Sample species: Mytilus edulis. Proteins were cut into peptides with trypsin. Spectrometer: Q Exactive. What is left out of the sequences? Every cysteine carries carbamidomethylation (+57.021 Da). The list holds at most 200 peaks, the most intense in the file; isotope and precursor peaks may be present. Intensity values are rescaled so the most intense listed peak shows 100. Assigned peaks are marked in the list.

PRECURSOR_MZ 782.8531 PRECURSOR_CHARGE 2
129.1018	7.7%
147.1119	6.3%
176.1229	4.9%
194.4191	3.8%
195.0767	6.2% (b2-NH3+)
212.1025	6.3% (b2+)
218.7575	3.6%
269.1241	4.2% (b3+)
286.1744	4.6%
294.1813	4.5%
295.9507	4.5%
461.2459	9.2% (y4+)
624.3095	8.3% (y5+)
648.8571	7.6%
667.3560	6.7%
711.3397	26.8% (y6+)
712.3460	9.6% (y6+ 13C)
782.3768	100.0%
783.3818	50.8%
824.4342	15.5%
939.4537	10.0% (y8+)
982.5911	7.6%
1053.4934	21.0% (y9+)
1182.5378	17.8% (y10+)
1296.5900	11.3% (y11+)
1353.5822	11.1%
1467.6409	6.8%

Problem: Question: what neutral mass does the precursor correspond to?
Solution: By the relation M = (m/z − 1.00728) × 2, M is 1563.692 Da.

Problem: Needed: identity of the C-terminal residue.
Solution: R (arginine).

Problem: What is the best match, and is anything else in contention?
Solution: NPGNENDISYSQAR
Assignment confidence: 99%

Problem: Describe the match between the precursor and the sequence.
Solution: We calculate m/z 782.8530, so the error is +0.2 ppm.

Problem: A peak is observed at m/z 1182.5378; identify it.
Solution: m/z 1182.5378: y10+, the last 10 residues (ENDISYSQAR), charge 1+.